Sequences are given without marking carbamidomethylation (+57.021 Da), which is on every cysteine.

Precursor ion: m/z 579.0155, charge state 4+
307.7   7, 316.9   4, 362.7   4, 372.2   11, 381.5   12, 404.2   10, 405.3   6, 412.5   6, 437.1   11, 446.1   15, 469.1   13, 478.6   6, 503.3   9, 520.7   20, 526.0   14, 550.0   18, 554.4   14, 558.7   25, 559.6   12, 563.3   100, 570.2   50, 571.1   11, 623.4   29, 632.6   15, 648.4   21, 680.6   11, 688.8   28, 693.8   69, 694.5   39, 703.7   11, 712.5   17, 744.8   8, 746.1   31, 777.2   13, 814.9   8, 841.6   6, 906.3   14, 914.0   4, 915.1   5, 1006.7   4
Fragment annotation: [(316.9, "y5++"), (372.2, "b3"), (381.5, "y6++"), (404.2, "y3"), (437.1, "b11+++"), (469.1, "b4-NH3 or b8++"), (503.3, "y4"), (526.0, "b9++"), (623.4, "y10-H2O++"), (632.6, "y10++ or y5"), (688.8, "y11++"), (693.8, "y17+++"), (712.5, "b12++"), (746.1, "y12++"), (777.2, "b13++"), (841.6, "b14++"), (906.3, "b15++ or y15-NH3++")]
Matches:
#1 SM(ox)HNVTHNLEEDEEEVTKR (99%)
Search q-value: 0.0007
Protein match: Protein FAM83B (FAM83B, Q5T0W9)
Precursor neutral mass: 2312.033 Da

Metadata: Sample source (organism): Homo sapiens. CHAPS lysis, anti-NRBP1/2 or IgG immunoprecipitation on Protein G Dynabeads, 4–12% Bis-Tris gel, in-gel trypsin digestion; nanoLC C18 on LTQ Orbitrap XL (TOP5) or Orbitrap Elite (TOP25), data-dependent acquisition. Digestion protease: trypsin. MS2 resolution: low (0.5 m/z tolerance).